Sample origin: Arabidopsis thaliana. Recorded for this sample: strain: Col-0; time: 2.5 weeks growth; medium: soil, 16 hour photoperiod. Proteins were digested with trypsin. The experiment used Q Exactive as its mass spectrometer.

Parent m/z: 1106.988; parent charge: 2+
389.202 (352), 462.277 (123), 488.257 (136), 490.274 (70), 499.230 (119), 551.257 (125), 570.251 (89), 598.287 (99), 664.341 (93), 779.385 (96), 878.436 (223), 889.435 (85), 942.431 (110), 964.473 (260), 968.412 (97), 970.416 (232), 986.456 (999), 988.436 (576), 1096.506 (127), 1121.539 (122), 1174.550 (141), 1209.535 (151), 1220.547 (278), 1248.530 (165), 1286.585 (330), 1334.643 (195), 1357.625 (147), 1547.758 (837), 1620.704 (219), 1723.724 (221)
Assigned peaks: no assignments
Interpretation: unassigned